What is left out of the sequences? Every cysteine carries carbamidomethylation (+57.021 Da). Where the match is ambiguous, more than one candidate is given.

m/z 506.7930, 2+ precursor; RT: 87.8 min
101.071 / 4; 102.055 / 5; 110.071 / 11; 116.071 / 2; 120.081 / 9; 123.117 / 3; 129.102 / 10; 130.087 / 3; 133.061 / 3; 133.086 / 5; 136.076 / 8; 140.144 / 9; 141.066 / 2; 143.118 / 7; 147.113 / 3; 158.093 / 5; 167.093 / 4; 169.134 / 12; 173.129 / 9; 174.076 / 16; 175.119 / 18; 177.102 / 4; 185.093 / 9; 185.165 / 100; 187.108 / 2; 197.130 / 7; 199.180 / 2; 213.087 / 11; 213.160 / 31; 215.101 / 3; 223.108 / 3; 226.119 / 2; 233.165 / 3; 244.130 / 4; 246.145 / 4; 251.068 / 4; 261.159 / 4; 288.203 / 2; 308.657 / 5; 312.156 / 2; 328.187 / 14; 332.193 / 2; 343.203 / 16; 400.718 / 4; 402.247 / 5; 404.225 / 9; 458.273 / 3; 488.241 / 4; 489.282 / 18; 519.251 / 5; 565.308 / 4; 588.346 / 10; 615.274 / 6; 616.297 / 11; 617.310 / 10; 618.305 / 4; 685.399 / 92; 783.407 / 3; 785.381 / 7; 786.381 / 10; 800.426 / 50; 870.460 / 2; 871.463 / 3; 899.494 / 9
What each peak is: 175.119: y1, 288.203: y2, 402.247: y3, 489.282: y4, 588.346: y5, 685.399: y6, 343.203: y6++, 800.426: y7, 400.718: y7++, 899.494: y8, 213.160: b2, 328.187: b3, 158.093: y1-NH3, 783.407: y7-NH3, 185.165: a2, 169.134: internal PV-CO, 185.093: internal DP-CO, 187.108: internal VS, 197.130: internal PV, 213.087: internal DP, 215.101: internal VD, 312.156: internal VDP
Match: IVDPVSNLR, 0.99
Modified residues: none; Molecular formula: C44H77N13O14; Theoretical neutral mass: 1011.5713 Da; Precursor error: +0.2 ppm; Share of listed intensity explained: 65%; Bond coverage: 8 of 8; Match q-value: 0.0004; Measured neutral mass: 1011.571 Da; Peptide ends: one end was not made by the enzyme

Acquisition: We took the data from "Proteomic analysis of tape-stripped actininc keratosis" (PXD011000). This one is from Homo sapiens. The study evaluates tape stripping of the stratum corneum as a non-invasive way to profile the skin proteome in actinic keratosis. Tape strips from lesional and normal skin of five patients were analysed by label-free LC-MS/MS, each in two technical replicate injections. Sample details: material: skin stratum corneum (tape strip); clinical group: actinic keratosis lesion. The peptides come from proteins digested with trypsin. The instrument was Q Exactive, and the fragmentation method was HCD.